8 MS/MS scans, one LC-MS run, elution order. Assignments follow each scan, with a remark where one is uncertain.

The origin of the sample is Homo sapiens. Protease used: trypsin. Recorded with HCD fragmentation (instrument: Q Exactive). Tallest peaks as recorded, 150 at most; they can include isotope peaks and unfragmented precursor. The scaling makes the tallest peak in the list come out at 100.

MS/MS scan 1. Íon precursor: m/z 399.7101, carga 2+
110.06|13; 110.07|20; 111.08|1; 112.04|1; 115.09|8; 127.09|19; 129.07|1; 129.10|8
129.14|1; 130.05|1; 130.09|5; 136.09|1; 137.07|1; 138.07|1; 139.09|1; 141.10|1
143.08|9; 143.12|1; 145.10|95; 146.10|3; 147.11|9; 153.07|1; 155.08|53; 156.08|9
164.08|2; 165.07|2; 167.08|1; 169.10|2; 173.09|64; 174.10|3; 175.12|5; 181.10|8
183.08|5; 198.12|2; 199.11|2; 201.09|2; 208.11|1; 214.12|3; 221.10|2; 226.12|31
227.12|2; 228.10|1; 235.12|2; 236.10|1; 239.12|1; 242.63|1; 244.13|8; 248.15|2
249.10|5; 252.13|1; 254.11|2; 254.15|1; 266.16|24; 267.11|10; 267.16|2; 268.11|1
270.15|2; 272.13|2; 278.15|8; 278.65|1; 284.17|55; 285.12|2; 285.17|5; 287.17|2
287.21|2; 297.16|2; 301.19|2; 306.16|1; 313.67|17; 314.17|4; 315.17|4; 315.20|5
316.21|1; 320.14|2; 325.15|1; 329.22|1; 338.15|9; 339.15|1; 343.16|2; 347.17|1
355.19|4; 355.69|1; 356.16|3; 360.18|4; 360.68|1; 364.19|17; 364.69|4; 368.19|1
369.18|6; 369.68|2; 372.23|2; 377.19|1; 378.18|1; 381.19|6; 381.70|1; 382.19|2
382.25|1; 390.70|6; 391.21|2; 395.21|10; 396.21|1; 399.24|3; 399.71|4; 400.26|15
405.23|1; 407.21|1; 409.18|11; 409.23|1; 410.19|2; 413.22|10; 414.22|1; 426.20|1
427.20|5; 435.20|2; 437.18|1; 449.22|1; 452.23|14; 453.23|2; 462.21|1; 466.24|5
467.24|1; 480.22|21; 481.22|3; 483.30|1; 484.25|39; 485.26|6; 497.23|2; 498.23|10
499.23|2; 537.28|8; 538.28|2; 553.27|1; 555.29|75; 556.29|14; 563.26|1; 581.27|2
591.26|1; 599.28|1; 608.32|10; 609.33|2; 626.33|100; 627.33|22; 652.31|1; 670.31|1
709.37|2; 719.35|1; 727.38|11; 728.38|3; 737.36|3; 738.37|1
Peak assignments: y1 +K = 147.11 | y2 +H = 284.17 | y3 +E = 413.22 | y4 +A = 484.25 | y4++ = 242.63 | y5 +A = 555.29 | y5++ = 278.15 | y6 +A = 626.33 | y6++ = 313.67 | y7 +T = 727.38 | y7++ = 364.19 | b2 +AT = 173.09 | b3 +A = 244.13 | b4 +A = 315.17 | b7 +AEH = 652.31 | y1-H2O = 129.10 | y1-NH3 = 130.09 | y2-H2O = 266.16 | y3-H2O = 395.21 | y4-H2O = 466.24 | y5-H2O = 537.28 | y6-H2O = 608.32 | y7-H2O = 709.37 | y7-H2O++ = 355.19 | b2-H2O = 155.08 | b3-H2O = 226.12 | b4-H2O = 297.16 | b5-H2O = 368.19 | b6-H2O = 497.23 | a2 = 145.10 | a4 = 287.17 | precursor-H2O++ = 390.70 | precursor++ = 399.71 | internal AA-CO = 115.09 | internal AA = 143.08 | internal AE-H2O = 183.08 | internal AE = 201.09 | internal AAA = 214.12 | internal EH-CO = 239.12 | internal EH-H2O = 249.10 | internal AAE-H2O = 254.11 | internal EH = 267.11 | internal AAE = 272.13 | internal AEH-H2O = 320.14 | internal AEH = 338.15 | internal AAAE = 343.16 | internal AAEH = 409.18 | Imm-H = 110.07 | Imm-H isotope = 111.08 | a2 isotope = 146.10 | b2 isotope = 174.10 | b3-H2O isotope = 227.12 | internal EH isotope = 268.11 | y5++ isotope = 278.65 | y2 isotope = 285.17 | y6++ isotope = 314.17 | internal AEH isotope = 339.15 | y7-H2O++ isotope = 355.69 | y7++ isotope = 364.69 | y3-H2O isotope = 396.21 | internal AAEH isotope = 410.19 | y3 isotope = 414.22 | y4-H2O isotope = 467.24 | y4 isotope = 485.26 | y5-H2O isotope = 538.28 | y5 isotope = 556.29 | y6 isotope = 627.33 | y7 isotope = 728.38
Shortlist:
  ATAAAEHK | 0.99
Calculated monoisotopic mass: 797.4032 Da; Mass error: +3.1 ppm; Species: Homo sapiens; Termini: one end was not made by the enzyme

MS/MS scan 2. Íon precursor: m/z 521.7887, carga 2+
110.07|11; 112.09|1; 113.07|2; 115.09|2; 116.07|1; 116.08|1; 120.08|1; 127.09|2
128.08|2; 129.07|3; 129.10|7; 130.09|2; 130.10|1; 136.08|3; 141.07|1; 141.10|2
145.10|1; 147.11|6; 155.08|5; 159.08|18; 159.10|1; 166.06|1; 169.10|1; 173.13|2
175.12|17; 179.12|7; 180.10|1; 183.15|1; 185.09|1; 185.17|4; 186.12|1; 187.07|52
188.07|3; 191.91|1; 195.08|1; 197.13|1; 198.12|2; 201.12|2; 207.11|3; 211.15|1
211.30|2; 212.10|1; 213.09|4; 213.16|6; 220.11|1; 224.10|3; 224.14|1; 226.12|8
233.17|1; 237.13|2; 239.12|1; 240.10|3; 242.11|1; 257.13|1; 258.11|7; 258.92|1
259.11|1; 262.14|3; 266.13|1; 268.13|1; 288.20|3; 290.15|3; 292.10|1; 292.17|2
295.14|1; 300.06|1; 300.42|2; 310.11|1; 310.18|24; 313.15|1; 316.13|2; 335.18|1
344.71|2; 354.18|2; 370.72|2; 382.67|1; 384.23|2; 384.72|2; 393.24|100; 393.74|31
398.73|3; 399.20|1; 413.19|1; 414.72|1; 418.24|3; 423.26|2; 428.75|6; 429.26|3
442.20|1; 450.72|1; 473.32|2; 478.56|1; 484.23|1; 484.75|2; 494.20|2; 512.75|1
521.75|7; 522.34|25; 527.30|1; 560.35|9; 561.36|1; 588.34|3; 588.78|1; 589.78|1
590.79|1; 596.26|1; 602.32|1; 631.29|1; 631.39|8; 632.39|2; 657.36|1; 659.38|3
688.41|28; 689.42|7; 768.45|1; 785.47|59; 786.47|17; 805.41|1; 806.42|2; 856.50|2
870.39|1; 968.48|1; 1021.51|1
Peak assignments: y1 +R = 175.12 | y2 +L = 288.20 | y3 +K(cam) = 473.32 | y4 +S = 560.35 | y5 +A = 631.39 | y6 +G = 688.41 | y6++ = 344.71 | y7 +P = 785.47 | y7++ = 393.24 | y8 +A = 856.50 | y8++ = 428.75 | b2 +DA = 187.07 | b3 +A = 258.11 | y7-NH3 = 768.45 | y7-H2O++ = 384.23 | y7-NH3++ = 384.72 | b3-H2O = 240.10 | a2 = 159.08 | internal PG-CO = 127.09 | internal GA = 129.07 | internal AP-CO = 141.10 | internal PG = 155.08 | internal AP = 169.10 | internal APG = 226.12 | internal PGAS = 313.15 | Imm-R-NH3 = 112.09 | b2 isotope = 188.07 | y7++ isotope = 393.74 | y8++ isotope = 429.26 | y4 isotope = 561.36 | y5 isotope = 632.39 | y6 isotope = 689.42 | y7 isotope = 786.47
Shortlist:
  DAAPGASK(cam)LR | 0.90
Calculated monoisotopic mass: 1041.5567 Da; Mass error: +5.9 ppm; Species: Homo sapiens

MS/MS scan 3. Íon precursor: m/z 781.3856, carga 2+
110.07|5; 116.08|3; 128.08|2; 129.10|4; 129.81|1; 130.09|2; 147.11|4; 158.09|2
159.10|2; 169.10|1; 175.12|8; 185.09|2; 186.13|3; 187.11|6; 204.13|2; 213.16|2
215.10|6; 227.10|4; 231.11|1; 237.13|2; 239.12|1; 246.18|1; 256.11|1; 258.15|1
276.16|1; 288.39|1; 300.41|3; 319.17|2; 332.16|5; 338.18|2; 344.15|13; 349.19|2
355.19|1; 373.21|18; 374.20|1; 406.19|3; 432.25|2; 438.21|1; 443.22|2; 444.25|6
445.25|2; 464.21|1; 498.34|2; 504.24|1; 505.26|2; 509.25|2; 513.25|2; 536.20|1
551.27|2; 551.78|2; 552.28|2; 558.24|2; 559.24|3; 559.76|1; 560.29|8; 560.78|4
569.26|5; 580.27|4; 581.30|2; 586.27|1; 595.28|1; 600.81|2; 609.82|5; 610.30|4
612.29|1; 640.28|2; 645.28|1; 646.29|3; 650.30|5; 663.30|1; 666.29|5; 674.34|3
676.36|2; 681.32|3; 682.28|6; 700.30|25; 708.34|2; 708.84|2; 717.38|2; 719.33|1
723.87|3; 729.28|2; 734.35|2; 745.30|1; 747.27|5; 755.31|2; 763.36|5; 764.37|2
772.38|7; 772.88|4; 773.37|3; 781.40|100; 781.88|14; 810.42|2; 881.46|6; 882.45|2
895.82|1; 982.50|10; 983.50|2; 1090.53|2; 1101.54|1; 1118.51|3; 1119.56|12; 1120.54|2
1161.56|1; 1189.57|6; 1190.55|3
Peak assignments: y1 +K = 147.11 | y2 +E = 276.16 | y3 +P = 373.21 | y4 +A = 444.25 | y5 +H = 581.30 | y7 +QT = 810.42 | y8 +A = 881.46 | y9 +T = 982.50 | y10 +H = 1119.56 | y10++ = 560.29 | y11++ +V = 609.82 | y12++ +E = 674.34 | y13++ +V = 723.87 | b2 +DV = 215.10 | b3 +E = 344.15 | b4 +V = 443.22 | b5 +H = 580.27 | b6 +T = 681.32 | b10 = 1118.51 | b10++ = 559.76 | b11 +A = 1189.57 | b11++ = 595.28 | b13++ +PE = 708.34 | y1-H2O = 129.10 | y1-NH3 = 130.09 | y2-H2O = 258.15 | y3-H2O = 355.19 | y10-H2O = 1101.54 | y10-H2O++ = 551.27 | y11-H2O++ = 600.81 | b6-H2O = 663.30 | b7-H2O = 734.35 | b11-H2O++ = 586.27 | a2 = 187.11 | a5 = 552.28 | a10 = 1090.53 | precursor-H2O++ = 772.38 | internal AP = 169.10 | internal PE = 227.10 | internal VH = 237.13 | internal VHT = 338.18 | Imm-H = 110.07 | y4 isotope = 445.25 | y10-H2O++ isotope = 551.78 | y10++ isotope = 560.78 | b13++ isotope = 708.84 | precursor-H2O++ isotope = 772.88
Shortlist:
  DVEVHTAQTHAPEK | 0.99
Calculated monoisotopic mass: 1560.7532 Da; Mass error: +2.2 ppm; Termini: one end was not made by the enzyme

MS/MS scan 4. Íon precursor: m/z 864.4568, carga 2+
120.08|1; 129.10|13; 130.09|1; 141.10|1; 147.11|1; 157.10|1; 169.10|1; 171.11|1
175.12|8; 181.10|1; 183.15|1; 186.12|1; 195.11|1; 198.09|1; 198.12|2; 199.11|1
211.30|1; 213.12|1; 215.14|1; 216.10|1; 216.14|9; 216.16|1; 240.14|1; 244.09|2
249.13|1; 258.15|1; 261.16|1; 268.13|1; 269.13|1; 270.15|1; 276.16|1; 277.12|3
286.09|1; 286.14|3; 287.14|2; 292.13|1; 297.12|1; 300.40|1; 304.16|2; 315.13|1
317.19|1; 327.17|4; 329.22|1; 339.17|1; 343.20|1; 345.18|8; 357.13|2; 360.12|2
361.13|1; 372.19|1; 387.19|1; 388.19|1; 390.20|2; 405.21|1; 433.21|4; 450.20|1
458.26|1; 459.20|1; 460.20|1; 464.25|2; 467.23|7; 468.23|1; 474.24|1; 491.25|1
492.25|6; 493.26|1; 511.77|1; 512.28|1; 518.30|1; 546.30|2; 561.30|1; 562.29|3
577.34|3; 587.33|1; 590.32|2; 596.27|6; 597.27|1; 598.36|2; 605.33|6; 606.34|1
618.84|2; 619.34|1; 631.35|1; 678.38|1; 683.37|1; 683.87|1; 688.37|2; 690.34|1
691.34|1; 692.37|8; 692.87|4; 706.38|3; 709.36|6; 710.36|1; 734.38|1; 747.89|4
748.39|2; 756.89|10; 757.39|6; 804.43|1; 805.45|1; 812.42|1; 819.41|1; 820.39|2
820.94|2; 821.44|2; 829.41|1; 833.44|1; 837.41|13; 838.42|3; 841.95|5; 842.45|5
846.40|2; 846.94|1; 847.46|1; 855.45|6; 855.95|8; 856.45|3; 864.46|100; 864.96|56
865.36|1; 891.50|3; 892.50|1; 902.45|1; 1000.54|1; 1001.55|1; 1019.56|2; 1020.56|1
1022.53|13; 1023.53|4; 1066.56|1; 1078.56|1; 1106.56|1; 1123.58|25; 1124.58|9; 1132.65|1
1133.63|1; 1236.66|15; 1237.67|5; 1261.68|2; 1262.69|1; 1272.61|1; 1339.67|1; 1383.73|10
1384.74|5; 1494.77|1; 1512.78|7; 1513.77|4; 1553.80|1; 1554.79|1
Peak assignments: y1 +R = 175.12 | y2 +E = 304.16 | y3 +Y = 467.23 | y4 +E = 596.27 | y5 +I = 709.36 | y6 +Q = 837.41 | y7 +K(cam) = 1022.53 | y7++ = 511.77 | y8 +T = 1123.58 | y8++ = 562.29 | y9 +L = 1236.66 | y9++ = 618.84 | y10 +F = 1383.73 | y10++ = 692.37 | y11 +E = 1512.78 | y11++ = 756.89 | y12++ +K = 820.94 | b2 +SK = 216.14 | b3 +E = 345.18 | b4 +F = 492.25 | b5 +L = 605.33 | b6 +T = 706.38 | b7 +K(cam) = 891.50 | b8 +Q = 1019.56 | b9 +I = 1132.65 | b10 +E = 1261.68 | b10++ = 631.35 | b12 +YE = 1553.80 | y2-NH3 = 287.14 | y3-NH3 = 450.20 | y5-H2O = 691.34 | y6-H2O = 819.41 | y6-NH3 = 820.39 | y8-NH3 = 1106.56 | y10-H2O++ = 683.37 | y11-H2O = 1494.77 | y11-H2O++ = 747.89 | y12-NH3++ = 812.42 | b2-H2O = 198.12 | b2-NH3 = 199.11 | b3-H2O = 327.17 | b4-H2O = 474.24 | b5-H2O = 587.33 | b6-H2O = 688.37 | b8-H2O = 1001.55 | a3 = 317.19 | a4 = 464.25 | a5 = 577.34 | a6 = 678.38 | precursor-H2O++ = 855.45 | precursor-NH3++ = 855.95 | precursor++ = 864.46 | internal LT = 215.14 | internal KE-H2O = 240.14 | internal EF-CO = 249.13 | internal KE = 258.15 | internal FL = 261.16 | internal EF = 277.12 | internal EFL-H2O = 372.19 | internal EFL = 390.20 | internal EFLT = 491.25 | internal KEFL = 518.30 | Imm-F = 120.08 | y3 isotope = 468.23 | y7++ isotope = 512.28 | y4 isotope = 597.27 | b5 isotope = 606.34 | y9++ isotope = 619.34 | y10-H2O++ isotope = 683.87 | y10++ isotope = 692.87 | y5 isotope = 710.36 | y11-H2O++ isotope = 748.39 | y11++ isotope = 757.39 | y12++ isotope = 821.44 | y6 isotope = 838.42 | precursor-NH3++ isotope = 856.45 | precursor++ isotope = 864.96 | b7 isotope = 892.50 | b8 isotope = 1020.56 | y7 isotope = 1023.53 | y8 isotope = 1124.58 | y9 isotope = 1237.67 | b10 isotope = 1262.69 | y10 isotope = 1384.74 | y11 isotope = 1513.77 | b12 isotope = 1554.79
Shortlist:
  SKEFLTK(cam)QIEYER | 0.90
Calculated monoisotopic mass: 1726.8890 Da; Mass error: +5.8 ppm; Species: Homo sapiens

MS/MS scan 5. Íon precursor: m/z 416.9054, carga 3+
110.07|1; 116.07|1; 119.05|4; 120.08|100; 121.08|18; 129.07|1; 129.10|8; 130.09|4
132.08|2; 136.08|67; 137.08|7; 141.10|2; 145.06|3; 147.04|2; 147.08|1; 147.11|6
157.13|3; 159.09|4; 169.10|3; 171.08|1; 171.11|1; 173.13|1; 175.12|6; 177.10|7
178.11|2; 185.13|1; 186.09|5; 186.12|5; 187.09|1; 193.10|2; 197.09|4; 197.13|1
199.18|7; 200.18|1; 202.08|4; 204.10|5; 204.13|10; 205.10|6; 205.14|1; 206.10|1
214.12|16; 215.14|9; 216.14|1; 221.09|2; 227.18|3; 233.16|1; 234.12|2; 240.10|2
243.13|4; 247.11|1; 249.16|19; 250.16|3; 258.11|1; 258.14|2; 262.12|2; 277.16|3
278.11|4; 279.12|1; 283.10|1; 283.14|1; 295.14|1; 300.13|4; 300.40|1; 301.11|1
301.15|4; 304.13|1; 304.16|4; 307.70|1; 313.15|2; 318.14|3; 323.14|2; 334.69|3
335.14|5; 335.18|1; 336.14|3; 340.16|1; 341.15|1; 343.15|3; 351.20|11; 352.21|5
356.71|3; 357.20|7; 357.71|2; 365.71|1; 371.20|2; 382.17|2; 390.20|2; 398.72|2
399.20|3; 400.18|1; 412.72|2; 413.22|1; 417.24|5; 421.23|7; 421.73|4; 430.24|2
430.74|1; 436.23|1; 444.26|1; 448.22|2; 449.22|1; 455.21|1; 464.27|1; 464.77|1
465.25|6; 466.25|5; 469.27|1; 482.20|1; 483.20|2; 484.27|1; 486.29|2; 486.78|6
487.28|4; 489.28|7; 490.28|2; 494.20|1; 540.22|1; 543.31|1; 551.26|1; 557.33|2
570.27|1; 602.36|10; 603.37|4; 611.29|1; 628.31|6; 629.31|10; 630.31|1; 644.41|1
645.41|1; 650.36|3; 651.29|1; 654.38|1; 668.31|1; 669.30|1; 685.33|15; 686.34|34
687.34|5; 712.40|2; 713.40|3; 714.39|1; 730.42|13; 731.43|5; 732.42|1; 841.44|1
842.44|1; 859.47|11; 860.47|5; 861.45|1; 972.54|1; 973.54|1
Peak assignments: y1 +R = 175.12 | y2 +E = 304.16 | y3 +K(cam) = 489.28 | y4 +L = 602.36 | y5 +Q = 730.42 | y5++ = 365.71 | y6 +E = 859.47 | y6++ = 430.24 | y7 +L = 972.54 | y7++ = 486.78 | b2 +YL = 277.16 | y5-NH3 = 713.40 | y5-H2O++ = 356.71 | y5-NH3++ = 357.20 | y6-H2O++ = 421.23 | b7-H2O++ = 464.27 | a2 = 249.16 | internal LEQ = 371.20 | Imm-Y = 136.08 | Imm-Y isotope = 137.08 | a2 isotope = 250.16 | y5-NH3++ isotope = 357.71 | y6-H2O++ isotope = 421.73 | b7-H2O++ isotope = 464.77 | y7++ isotope = 487.28 | y3 isotope = 490.28 | y4 isotope = 603.37 | y5 isotope = 731.43 | y6 isotope = 860.47 | y7 isotope = 973.54
Shortlist:
  YLLEQLK(cam)ER | 0.75
  something else | 0.25

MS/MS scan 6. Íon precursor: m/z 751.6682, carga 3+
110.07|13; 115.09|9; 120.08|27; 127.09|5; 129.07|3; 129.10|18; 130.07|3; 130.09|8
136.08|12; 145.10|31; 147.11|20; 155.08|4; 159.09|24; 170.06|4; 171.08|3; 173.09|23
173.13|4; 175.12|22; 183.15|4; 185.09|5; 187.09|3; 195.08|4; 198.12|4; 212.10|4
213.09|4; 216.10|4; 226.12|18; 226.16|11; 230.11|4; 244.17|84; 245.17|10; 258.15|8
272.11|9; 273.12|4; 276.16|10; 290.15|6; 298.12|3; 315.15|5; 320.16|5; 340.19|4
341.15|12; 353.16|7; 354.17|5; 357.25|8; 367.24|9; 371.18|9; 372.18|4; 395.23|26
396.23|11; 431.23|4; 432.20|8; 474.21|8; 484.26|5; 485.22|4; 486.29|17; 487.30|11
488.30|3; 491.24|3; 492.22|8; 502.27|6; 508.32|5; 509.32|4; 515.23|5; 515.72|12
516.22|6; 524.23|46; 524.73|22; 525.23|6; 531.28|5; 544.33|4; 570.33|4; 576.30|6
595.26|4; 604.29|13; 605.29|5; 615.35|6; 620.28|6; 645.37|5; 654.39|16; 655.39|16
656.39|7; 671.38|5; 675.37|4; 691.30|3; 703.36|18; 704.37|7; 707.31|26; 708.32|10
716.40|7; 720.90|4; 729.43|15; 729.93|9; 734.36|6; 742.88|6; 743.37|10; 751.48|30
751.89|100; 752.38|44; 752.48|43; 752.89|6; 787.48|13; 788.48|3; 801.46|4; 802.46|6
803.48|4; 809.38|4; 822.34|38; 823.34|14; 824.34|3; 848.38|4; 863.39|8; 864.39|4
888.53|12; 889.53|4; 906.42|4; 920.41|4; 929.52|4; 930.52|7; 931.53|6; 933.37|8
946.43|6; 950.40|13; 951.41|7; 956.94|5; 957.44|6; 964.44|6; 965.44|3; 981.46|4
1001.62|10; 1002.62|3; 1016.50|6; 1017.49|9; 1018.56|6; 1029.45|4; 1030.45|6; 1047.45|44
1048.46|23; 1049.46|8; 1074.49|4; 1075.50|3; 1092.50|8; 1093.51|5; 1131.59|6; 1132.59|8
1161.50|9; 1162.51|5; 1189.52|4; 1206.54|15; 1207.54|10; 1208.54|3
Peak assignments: y1 +R = 175.12 | y2 +D = 290.15 | y3 +W(ox) = 492.22 | y4 +Q = 620.28 | y5 +S = 707.31 | y6 +D = 822.34 | y7 +Q = 950.40 | y8 +P = 1047.45 | y8++ = 524.23 | y9 +N = 1161.50 | b2 +TA = 173.09 | b3 +F = 320.16 | b5 +FH = 604.29 | b6 +V = 703.36 | b7 +C(cam) = 863.39 | b7++ = 432.20 | b8 +T = 964.44 | b9 +Q = 1092.50 | b10 +N = 1206.54 | y3-H2O = 474.21 | y7-NH3 = 933.37 | y8-H2O = 1029.45 | y8-H2O++ = 515.23 | y8-NH3++ = 515.72 | b2-H2O = 155.08 | b8-H2O = 946.43 | b9-H2O = 1074.49 | b10-NH3 = 1189.52 | b10-NH3++ = 595.26 | a2 = 145.10 | a5 = 576.30 | a6 = 675.37 | internal PQ-CO = 198.12 | internal NP = 212.10 | internal SQ = 216.10 | internal PQ = 226.12 | internal TQ = 230.11 | internal PQD = 341.15 | internal FFHV = 531.28 | Imm-H = 110.07 | Imm-F = 120.08 | Imm-W = 159.09 | y8-NH3++ isotope = 516.22 | y8++ isotope = 524.73 | y8++ 2nd isotope = 525.23 | b5 isotope = 605.29 | b6 isotope = 704.37 | y5 isotope = 708.32 | y6 isotope = 823.34 | y6 2nd isotope = 824.34 | b7 isotope = 864.39 | y7 isotope = 951.41 | b8 isotope = 965.44 | y8 isotope = 1048.46 | y8 2nd isotope = 1049.46 | b9-H2O isotope = 1075.50 | b9 isotope = 1093.51 | y9 isotope = 1162.51 | b10 isotope = 1207.54 | b10 2nd isotope = 1208.54
Shortlist:
  TAFFHVC(cam)TQNPQDSQW(ox)DR | 0.90
Calculated monoisotopic mass: 2251.9705 Da; Mass error: +5.4 ppm; Species: Homo sapiens

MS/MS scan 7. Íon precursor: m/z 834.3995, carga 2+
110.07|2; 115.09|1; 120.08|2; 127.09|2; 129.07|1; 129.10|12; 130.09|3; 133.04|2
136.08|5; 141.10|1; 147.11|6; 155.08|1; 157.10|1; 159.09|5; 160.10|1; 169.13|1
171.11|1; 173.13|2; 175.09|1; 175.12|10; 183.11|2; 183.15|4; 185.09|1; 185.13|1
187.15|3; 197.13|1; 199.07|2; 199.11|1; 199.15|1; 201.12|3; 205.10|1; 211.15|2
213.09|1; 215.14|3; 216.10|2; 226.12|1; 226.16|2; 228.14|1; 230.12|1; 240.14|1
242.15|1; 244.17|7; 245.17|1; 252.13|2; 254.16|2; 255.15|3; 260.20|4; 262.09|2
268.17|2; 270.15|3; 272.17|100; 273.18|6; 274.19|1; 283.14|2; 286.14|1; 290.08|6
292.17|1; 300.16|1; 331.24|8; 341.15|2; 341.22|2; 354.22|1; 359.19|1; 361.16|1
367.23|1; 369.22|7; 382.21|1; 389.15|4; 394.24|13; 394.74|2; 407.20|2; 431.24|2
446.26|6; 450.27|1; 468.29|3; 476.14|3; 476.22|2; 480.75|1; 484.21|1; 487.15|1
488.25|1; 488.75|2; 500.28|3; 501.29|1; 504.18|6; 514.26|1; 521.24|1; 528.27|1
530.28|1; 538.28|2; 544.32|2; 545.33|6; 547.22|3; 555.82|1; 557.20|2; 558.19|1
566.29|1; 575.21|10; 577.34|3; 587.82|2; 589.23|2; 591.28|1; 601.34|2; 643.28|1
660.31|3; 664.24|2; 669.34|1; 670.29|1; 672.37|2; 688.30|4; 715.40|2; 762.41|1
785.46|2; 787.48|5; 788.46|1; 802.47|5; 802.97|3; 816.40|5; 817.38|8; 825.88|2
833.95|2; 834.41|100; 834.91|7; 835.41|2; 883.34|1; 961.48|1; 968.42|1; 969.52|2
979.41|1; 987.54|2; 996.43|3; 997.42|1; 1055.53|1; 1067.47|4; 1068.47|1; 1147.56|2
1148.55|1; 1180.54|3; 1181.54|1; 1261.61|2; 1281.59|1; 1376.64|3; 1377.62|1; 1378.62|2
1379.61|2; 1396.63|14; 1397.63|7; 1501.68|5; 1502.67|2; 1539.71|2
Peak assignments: y1 +R = 175.12 | y2 +P = 272.17 | y4 +TD = 488.25 | y5 +L = 601.34 | y6 +A = 672.37 | y7 +L = 785.46 | y8 +W(ox) = 987.54 | y9 +C(cam) = 1147.56 | y10 +N = 1261.61 | y11 +D = 1376.64 | y12 +Y = 1539.71 | b2 +KY = 292.17 | b3 +D = 407.20 | b4 +N = 521.24 | b6 +C(cam)W(ox) = 883.34 | b7 +L = 996.43 | b8 +A = 1067.47 | b9 +L = 1180.54 | b10 +T = 1281.59 | b11 +D = 1396.63 | y2-H2O = 254.16 | y2-NH3 = 255.15 | y8-H2O = 969.52 | b5-NH3 = 664.24 | b7-NH3 = 979.41 | b11-H2O = 1378.62 | b11-NH3 = 1379.61 | precursor-NH3++ = 825.88 | internal DP-CO = 185.09 | internal LA = 185.13 | internal LT-CO = 187.15 | internal LT-H2O = 197.13 | internal DP = 213.09 | internal LT = 215.14 | Imm-C(cam) = 133.04 | Imm-Y = 136.08 | Imm-W = 159.09 | Imm-W isotope = 160.10 | y2 isotope = 273.18 | b7 isotope = 997.42 | b8 isotope = 1068.47 | b9 isotope = 1181.54 | b11 isotope = 1397.63
Shortlist:
  KYDNC(cam)W(ox)LALTDPR | 0.90
Calculated monoisotopic mass: 1666.7773 Da; Mass error: +4.3 ppm; Species: Homo sapiens

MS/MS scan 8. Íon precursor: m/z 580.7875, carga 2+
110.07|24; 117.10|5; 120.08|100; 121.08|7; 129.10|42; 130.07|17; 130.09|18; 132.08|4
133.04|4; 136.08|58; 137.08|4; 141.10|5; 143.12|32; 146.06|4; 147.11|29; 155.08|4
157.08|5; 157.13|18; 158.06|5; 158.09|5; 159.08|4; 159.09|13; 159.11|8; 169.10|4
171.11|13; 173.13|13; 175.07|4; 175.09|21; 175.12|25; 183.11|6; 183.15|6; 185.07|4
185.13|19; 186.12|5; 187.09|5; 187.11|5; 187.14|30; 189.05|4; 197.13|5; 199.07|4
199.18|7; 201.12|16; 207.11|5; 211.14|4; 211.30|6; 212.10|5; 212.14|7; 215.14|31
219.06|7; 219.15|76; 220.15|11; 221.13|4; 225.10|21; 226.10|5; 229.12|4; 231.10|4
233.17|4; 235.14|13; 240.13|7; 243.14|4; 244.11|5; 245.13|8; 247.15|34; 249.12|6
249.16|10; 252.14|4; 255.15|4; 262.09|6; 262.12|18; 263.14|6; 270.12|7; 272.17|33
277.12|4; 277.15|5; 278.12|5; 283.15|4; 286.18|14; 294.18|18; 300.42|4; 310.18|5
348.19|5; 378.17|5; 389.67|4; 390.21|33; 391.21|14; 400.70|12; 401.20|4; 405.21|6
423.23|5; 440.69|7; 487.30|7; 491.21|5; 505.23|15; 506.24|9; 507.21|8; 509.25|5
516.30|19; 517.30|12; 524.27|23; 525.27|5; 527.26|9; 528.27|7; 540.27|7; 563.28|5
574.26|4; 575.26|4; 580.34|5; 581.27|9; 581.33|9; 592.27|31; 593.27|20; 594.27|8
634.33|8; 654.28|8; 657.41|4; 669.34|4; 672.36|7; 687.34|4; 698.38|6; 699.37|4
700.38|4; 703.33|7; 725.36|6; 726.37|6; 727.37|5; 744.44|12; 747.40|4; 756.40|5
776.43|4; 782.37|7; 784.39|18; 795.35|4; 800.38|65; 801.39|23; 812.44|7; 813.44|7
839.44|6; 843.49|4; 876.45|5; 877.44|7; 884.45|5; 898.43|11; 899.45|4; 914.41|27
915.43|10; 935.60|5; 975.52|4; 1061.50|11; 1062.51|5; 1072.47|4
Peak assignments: y1 +K = 147.11 | y2 +F = 294.18 | y3 +E = 423.23 | y4 +T = 524.27 | y5 +Y = 687.34 | y6 +P(ox) = 800.38 | y6++ = 400.70 | y8 +FN = 1061.50 | b2 +VF = 247.15 | y1-H2O = 129.10 | y1-NH3 = 130.09 | y2-NH3 = 277.15 | y3-H2O = 405.21 | y6-H2O = 782.37 | a2 = 219.15 | internal P(ox)YT = 378.17 | internal P(ox)YTEF = 654.28 | Imm-F = 120.08 | Imm-Y = 136.08 | Imm-F isotope = 121.08 | Imm-Y isotope = 137.08 | a2 isotope = 220.15 | y6++ isotope = 401.20 | y6 isotope = 801.39 | y8 isotope = 1062.51
Shortlist:
  VFNP(ox)YTEFK | 0.55
  something else | 0.45